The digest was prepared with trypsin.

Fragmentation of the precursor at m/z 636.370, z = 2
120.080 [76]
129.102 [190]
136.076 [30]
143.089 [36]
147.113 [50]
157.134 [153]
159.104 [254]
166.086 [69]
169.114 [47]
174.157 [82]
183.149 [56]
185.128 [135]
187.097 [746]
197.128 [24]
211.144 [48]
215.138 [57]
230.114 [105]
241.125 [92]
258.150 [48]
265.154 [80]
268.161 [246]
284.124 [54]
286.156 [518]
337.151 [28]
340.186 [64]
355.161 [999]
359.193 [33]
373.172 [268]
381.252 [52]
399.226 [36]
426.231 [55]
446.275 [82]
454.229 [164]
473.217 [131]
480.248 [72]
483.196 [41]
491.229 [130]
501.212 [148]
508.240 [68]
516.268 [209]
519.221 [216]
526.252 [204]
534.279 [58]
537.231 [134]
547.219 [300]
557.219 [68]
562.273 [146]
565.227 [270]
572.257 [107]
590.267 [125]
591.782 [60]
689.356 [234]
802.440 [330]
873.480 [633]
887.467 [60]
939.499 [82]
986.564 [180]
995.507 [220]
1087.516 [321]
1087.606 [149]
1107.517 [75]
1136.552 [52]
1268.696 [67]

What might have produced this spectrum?
ALTIAIQDSLAR (almost certain)

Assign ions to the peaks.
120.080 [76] unknown
129.102 [190] unknown
136.076 [30] unknown
143.089 [36] unknown
147.113 [50] unknown
157.134 [153] a2
159.104 [254] unknown
166.086 [69] unknown
169.114 [47] unknown
174.157 [82] unknown
183.149 [56] unknown
185.128 [135] b2
187.097 [746] unknown
197.128 [24] unknown
211.144 [48] unknown
215.138 [57] unknown
230.114 [105] unknown
241.125 [92] unknown
258.150 [48] unknown
265.154 [80] unknown
268.161 [246] b3-H2O
284.124 [54] unknown
286.156 [518] unknown
337.151 [28] unknown
340.186 [64] unknown
355.161 [999] unknown
359.193 [33] unknown
373.172 [268] unknown
381.252 [52] b4-H2O
399.226 [36] unknown
426.231 [55] unknown
446.275 [82] y4
454.229 [164] unknown
473.217 [131] unknown
480.248 [72] unknown
483.196 [41] unknown
491.229 [130] unknown
501.212 [148] unknown
508.240 [68] unknown
516.268 [209] unknown
519.221 [216] unknown
526.252 [204] unknown
534.279 [58] unknown
537.231 [134] unknown
547.219 [300] unknown
557.219 [68] unknown
562.273 [146] unknown
565.227 [270] unknown
572.257 [107] unknown
590.267 [125] unknown
591.782 [60] unknown
689.356 [234] y6
802.440 [330] y7
873.480 [633] y8
887.467 [60] unknown
939.499 [82] unknown
986.564 [180] y9
995.507 [220] unknown
1087.516 [321] unknown
1087.606 [149] y10
1107.517 [75] unknown
1136.552 [52] unknown
1268.696 [67] unknown

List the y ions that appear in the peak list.
y4, y6, y7, y8, y9 and y10.

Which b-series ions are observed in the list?
b2.

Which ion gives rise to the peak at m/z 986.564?
That peak, m/z 986.564, is y9: the last 9 residues (IAIQDSLAR), charge 1+.